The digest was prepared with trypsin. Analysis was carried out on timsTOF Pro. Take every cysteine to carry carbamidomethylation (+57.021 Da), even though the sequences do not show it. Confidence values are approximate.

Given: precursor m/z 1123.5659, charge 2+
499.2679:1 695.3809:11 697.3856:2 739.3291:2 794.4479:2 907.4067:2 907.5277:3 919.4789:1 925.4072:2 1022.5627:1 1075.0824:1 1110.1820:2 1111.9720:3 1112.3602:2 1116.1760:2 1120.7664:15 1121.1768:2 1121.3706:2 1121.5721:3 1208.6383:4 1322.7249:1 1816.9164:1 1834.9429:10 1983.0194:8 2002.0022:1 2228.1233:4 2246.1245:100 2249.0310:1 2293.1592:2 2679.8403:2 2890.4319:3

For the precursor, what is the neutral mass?
Computed: 2245.117 Da. Method: (m/z − 1.00728) × 2.

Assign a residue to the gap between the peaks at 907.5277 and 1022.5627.
The distance between the peaks is 115.0350, which fits the residue mass of aspartate (D), 115.0269.

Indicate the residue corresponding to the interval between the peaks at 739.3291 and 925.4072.
Gap of 186.0781 observed, consistent with residue mass 186.0793 for tryptophan (W).

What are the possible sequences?
TYFPETWIWDLVPVGHTGK, 0.99

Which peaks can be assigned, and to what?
{"y5": 499.2679, "y7": 695.3809, "b6": 739.3291, "y8": 794.4479, "b7-H2O": 907.4067, "y9": 907.5277, "b7": 925.4072, "y10": 1022.5627, "y11": 1208.6383, "y16-H2O": 1816.9164, "y16": 1834.9429, "prec": 2246.1245}